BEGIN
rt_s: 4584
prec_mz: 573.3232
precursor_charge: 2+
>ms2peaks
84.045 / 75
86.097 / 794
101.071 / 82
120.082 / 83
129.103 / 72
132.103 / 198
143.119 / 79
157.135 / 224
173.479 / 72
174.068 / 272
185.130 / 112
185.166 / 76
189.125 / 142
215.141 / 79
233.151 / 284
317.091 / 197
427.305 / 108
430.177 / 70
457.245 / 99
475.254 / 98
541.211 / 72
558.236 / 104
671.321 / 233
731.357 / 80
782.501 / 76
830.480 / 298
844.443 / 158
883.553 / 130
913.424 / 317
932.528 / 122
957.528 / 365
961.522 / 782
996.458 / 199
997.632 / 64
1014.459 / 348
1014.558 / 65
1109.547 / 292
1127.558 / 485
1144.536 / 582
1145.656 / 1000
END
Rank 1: AIMSGRDLIGI
Match confidence: 99%
Mods: none; Molecular formula: C49H88N14O15S; Calculated monoisotopic mass: 1144.6274 Da; Mass error: +3.9 ppm; Matched intensity: 36%; Cleavages seen: 6 of 10; Protein: Probable ATP-dependent RNA helicase DDX46 (DDX46, Q7L014); Organism: Homo sapiens; Order taken from the database: A1-I2, S4-D7
Fragment matches:
mz,ion
132.103,y1
189.125,y2
830.480,y8
961.522,y9
185.130,b2
731.357,b7
844.443,b8
957.528,b9
1014.558,b10
157.135,a2
86.097,Imm-L/I

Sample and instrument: Source organism: Homo sapiens. Sample details: run type: fraction series; strain: SK-N-MC expressing HLA-A*02:01; material: cells; health: Ewing sarcoma; treatment: untreated; extract: HLA class I peptides (bb7.2 immunoprecipitation); fraction: 7. Protease digestion: not performed. Tandem mass spectra were obtained on Orbitrap Fusion.